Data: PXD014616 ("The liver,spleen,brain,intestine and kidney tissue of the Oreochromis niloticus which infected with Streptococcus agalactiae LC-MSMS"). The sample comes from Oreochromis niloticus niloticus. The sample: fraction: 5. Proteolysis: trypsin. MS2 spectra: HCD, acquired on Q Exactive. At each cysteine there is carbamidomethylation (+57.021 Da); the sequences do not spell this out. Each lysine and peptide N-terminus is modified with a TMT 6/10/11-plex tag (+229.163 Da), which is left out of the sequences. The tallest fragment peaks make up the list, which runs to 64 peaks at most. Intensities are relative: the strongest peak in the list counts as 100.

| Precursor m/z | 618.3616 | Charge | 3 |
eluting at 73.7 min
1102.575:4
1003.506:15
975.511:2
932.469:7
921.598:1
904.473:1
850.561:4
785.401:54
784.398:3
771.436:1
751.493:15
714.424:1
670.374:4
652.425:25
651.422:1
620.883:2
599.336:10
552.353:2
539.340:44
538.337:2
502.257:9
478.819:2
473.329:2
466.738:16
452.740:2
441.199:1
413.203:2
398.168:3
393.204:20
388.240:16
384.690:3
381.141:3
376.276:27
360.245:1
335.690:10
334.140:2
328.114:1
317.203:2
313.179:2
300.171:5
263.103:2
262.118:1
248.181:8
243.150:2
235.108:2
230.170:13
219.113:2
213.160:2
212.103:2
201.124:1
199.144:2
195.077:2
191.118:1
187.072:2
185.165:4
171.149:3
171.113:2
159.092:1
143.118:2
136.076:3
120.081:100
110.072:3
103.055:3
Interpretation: SAPNADFAVVLYK
Est. probability: 99%
PTMs: only the fixed ones
Theoretical neutral mass: 1852.0500 Da
From protein: Alpha-1-antitrypsin homolog (LOC100706723, I3IY14)
Position in protein: 42-54
Precursor neutral mass: 1852.063 Da
Order taken from the database: P3-N4
Ion assignments: y1 376.28; y2 539.34; y3 652.43; y4 751.49; y5 850.56; y6 921.60; b1 317.20; b2 388.24; b4 599.34; b5 670.37; b6 785.40; b7 932.47; b8 1003.51; b9 1102.58; a2 360.25; a7 904.47; a8 975.51; int. AV-28 143.12; int. AV 171.11; int. VV-28 171.15; int. VL-28 185.17; int. AD 187.07; int. FA-28 191.12; int. VV 199.14; int. PN 212.10; int. VL 213.16; int. FA 219.11; int. DF-28 235.11; int. DF 263.10; int. ADF 334.14; int. PNAD 398.17; immonium F 120.08; immonium Y 136.08; cleaved tag 230.17